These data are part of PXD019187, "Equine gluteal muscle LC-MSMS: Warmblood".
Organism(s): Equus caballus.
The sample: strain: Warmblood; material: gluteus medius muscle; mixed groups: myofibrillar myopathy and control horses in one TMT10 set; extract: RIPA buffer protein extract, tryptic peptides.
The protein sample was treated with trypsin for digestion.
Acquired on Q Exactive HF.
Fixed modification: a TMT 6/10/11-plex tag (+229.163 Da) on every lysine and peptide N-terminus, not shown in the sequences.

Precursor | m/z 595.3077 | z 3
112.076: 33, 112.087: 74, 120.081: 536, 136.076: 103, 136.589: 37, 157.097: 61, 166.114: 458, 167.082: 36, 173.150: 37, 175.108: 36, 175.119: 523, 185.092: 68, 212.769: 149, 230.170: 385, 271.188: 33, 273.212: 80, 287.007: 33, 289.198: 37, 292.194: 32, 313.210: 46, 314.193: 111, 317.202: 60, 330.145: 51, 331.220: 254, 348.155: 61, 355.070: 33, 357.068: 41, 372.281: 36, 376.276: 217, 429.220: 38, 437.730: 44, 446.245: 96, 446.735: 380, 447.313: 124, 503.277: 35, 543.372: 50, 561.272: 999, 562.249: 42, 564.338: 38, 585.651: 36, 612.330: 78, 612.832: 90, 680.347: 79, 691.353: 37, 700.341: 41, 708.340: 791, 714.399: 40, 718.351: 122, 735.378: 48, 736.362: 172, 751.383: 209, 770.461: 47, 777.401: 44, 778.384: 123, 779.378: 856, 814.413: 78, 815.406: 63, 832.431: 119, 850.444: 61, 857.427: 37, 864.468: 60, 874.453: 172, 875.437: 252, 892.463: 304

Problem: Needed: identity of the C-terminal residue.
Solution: R, arginine.

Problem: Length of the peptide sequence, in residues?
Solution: The peptide is 13 residues long.

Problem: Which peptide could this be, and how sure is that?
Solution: SEDFALPSYVDRR
Assignment confidence: near certain
Other contenders: none in contention

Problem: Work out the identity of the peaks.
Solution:
112.087	imm R-NH3
120.081	imm F
136.076	imm Y
157.097	int PS-CO
166.114	y2 2+
167.082	int PS-H2O
175.119	y1
185.092	int PS
230.170	whole tag
313.210	y2-H2O
314.193	y2-NH3
317.202	b1
330.145	int PSY-H2O
331.220	y2
348.155	int PSY
429.220	y3-NH3
437.730	y7-H2O 2+
446.245	b2
446.735	y7 2+
503.277	y8 2+
561.272	b3
562.249	int PSYVD
612.330	y10 2+
612.832	y10 2+ isotope
680.347	a4
691.353	y5-NH3
708.340	b4
718.351	int PSYVDR
751.383	a5
777.401	y6-H2O
778.384	y6-NH3
779.378	b5
864.468	a6
874.453	b6-H2O
875.437	y7-NH3
892.463	b6